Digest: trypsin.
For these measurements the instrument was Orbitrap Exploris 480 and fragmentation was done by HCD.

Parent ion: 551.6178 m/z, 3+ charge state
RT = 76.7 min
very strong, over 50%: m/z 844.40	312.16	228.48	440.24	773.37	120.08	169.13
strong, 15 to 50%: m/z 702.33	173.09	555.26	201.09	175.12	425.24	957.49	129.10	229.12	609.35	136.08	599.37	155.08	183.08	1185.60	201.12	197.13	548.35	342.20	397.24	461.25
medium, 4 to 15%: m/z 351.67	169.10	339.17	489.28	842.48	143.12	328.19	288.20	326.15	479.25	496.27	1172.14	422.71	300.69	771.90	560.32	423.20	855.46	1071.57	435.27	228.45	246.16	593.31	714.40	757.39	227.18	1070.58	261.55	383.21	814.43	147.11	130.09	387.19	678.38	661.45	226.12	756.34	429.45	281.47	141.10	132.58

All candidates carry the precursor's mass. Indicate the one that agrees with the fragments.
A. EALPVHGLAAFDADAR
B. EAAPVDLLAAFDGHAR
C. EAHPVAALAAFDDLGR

Answer: B, EAAPVDLLAAFDGHAR. b and y ions that find a matching peak: 3 for A, 16 for B and 2 for C.

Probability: 99%
What each peak is: {"120.08": "immonium F", "141.10": "internal-AP-CO", "169.10": "internal-AP", "169.13": "internal-PV-CO", "173.09": "a(2)", "175.12": "y(1)", "183.08": "b(2)-H2O", "197.13": "internal-PV", "201.09": "b(2)", "201.12": "internal-DL-CO", "227.18": "internal-LL", "229.12": "internal-DL", "246.16": "y(2)", "312.16": "internal-PVD", "328.19": "internal-VDL", "342.20": "internal-DLL", "351.67": "y(6)++", "387.19": "y(7)++", "422.71": "y(8)++", "425.24": "internal-PVDL", "440.24": "y(4)", "461.25": "y(13)+++", "479.25": "y(9)++", "555.26": "y(5)", "593.31": "y(11)++", "702.33": "y(6)", "756.34": "y(7)-NH3", "773.37": "y(7)", "844.40": "y(8)", "957.49": "y(9)", "1070.58": "y(10)", "1071.57": "y(10) M+1", "1185.60": "y(11)"}